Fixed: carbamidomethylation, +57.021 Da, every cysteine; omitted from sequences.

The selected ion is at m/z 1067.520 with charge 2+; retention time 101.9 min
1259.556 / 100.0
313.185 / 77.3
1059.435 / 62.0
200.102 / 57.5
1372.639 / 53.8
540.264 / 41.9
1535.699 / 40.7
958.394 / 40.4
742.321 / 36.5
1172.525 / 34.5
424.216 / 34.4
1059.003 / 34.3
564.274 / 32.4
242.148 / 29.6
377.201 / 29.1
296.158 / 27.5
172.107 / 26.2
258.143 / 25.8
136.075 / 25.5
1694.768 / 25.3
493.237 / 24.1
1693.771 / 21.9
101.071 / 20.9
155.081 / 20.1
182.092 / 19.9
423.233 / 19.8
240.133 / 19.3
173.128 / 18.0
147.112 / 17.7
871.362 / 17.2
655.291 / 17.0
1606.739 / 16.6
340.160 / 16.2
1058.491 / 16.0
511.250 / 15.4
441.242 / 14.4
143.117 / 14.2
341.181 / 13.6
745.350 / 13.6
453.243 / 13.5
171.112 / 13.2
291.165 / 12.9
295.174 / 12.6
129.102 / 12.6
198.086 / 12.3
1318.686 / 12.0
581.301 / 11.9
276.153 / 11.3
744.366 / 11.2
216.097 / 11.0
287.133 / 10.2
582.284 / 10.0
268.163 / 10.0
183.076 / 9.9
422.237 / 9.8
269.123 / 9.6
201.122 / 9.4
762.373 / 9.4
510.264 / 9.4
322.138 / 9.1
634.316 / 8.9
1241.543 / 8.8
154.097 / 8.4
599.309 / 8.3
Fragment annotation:
- y_11, 1259.556
- b_3, 313.185
- y_9, 1059.435
- b_2, 200.102
- y_12, 1372.639
- y_4, 540.264
- y_13, 1535.699
- y_8, 958.394
- y_6, 742.321
- y_10, 1172.525
- b_4-NH3, 424.216
- internal LQ, 242.148
- y_3, 377.201
- b_3-NH3, 296.158
- a_2, 172.107
- y_2-H2O, 258.143
- imm Y, 136.075
- y_15 isotope, 1694.768
- y_15, 1693.771
- a_1, 101.071
- b_2-H2O, 182.092
- b_4-H2O, 423.233
- internal LS-CO, 173.128
- y_1, 147.112
- y_7, 871.362
- y_5, 655.291
- y_14, 1606.739
- precursor-H2O++, 1058.491
- b_5-NH3, 511.250
- b_4, 441.242
- b_7-NH3, 745.350
- b_3-H2O, 295.174
- y_1-H2O, 129.102
- internal QS-H2O, 198.086
- b_6-H2O, 581.301
- y_2, 276.153
- b_7-H2O, 744.366
- internal QS, 216.097
- internal QSA, 287.133
- b_6-NH3, 582.284
- b_2-NH3, 183.076
- internal QSA-H2O, 269.123
- internal LS, 201.122
- b_7, 762.373
- b_5-H2O, 510.264
- internal SAY, 322.138
- y_11-H2O, 1241.543
- b_6, 599.309
Rank 1: QALQSAYLSLTSESDYTEK
Estimated confidence: fairly high, 90%
Elemental formula: C92H144N22O36
Monoisotopic mass: 2133.0114 Da
Matched intensity: 82%
Bond coverage: 17 of 18
Precursor neutral mass: 2133.025 Da

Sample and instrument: Proteolysis: trypsin. Note that the data were acquired on Q Exactive HF with HCD fragmentation.